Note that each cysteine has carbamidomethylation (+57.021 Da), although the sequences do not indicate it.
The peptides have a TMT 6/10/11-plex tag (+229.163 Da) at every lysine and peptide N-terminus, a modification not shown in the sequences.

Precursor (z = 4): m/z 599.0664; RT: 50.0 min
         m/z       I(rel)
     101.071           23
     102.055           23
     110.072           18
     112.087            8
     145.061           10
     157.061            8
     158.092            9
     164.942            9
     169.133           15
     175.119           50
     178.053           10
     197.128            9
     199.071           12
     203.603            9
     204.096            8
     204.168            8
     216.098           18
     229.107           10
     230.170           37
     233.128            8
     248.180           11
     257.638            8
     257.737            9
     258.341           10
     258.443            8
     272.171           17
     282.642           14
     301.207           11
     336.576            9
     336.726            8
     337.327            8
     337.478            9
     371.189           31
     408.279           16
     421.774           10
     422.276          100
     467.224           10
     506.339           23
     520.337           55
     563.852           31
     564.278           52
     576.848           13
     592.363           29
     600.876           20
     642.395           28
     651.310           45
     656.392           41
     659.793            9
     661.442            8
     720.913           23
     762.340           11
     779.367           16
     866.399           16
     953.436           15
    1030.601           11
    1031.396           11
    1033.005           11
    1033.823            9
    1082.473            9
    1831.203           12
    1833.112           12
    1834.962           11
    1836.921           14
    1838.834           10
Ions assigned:
  175.119 y1 +R
  467.224 y3 +YE
  564.278 y4 +P
  282.642 y4^2
  651.310 y5 +S
  779.367 y6 +Q
  866.399 y7 +S
  953.436 y8 +S
  1082.473 y9 +E
  301.207 b1 +A
  422.276 b4^2 +QGK
  520.337 b6^2 +PV
  563.852 b7^2 +S
  592.363 b8^2 +G
  656.392 b9^2 +Q
  720.913 b10^2 +E
  158.092 y1-NH3
  762.340 y6-NH3
  145.061 internal-SG
  169.133 internal-PV-CO
  197.128 internal-PV
  216.098 internal-SQ
  101.071 Imm-Q
  102.055 Imm-E
  112.087 Imm-R-NH3
  230.170 intact tag
Shortlist:
1. AQGKPVSGQESSQSPYER: 0.99
Calculated monoisotopic mass: 2392.2388 Da
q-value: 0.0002
Order not fixed by the main ion series: Q2-K4, P5-V6, Y16-E17

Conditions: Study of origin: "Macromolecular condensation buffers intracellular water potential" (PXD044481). Sample from Mus musculus. Digestion protease: trypsin. Fragmentation by HCD; spectra measured on Q Exactive.